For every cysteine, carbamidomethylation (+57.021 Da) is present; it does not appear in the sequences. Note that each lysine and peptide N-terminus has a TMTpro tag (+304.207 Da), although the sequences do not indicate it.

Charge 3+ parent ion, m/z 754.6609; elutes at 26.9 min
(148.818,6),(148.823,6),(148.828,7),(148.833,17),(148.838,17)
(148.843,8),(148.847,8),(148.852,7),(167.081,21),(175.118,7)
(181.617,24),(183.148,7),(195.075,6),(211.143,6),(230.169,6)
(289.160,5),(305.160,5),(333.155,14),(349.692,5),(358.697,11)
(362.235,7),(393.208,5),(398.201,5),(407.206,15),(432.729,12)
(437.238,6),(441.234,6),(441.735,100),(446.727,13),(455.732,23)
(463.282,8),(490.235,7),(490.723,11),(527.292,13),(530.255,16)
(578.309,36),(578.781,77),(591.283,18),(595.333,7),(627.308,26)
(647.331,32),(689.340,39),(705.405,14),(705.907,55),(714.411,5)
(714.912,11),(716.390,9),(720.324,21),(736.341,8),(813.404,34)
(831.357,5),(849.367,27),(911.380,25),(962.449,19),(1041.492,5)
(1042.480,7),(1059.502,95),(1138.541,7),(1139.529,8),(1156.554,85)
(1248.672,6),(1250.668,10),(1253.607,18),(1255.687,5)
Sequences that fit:
1. GTDS(ph)PS(ph)PPPLEETSNGGR (confidence 0.99)
Modifications: phosphorylation on S4 and phosphorylation on S6 | Theoretical neutral mass: 2260.9575 Da | Bond coverage: 13 of 17 | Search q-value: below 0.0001 | Species: Homo sapiens | Residues whose order the peaks leave open: S4-S6, S14-N15
Peak identities: y1 175.118; y3 289.160; y5 490.235; y6 591.283; y7 720.324; y8 849.367; y9 962.449; y10 1059.502; y10^2+ 530.255; y11 1156.554; y11^2+ 578.781; y12 1253.607; y12^2+ 627.308; b1 362.235; b2 463.282; b3 578.309; y8-H2O 831.357; y10-H2O 1041.492; y10-NH3 1042.480; y11-H2O 1138.541; y11-NH3 1139.529; b4-H3PO4 647.331; b6-H3PO4 911.380; PL-CO internal 183.148; PL internal 211.143; PPLE internal 437.238

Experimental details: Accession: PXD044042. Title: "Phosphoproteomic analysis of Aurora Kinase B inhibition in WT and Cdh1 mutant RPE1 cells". Sample species: Homo sapiens. The sample: strain: RPE1; material: cells; tmt mix: wild type and Cdh1 mutant, barasertib and untreated. Digestion protease: trypsin. The instrument was Orbitrap Eclipse, and the fragmentation method was HCD.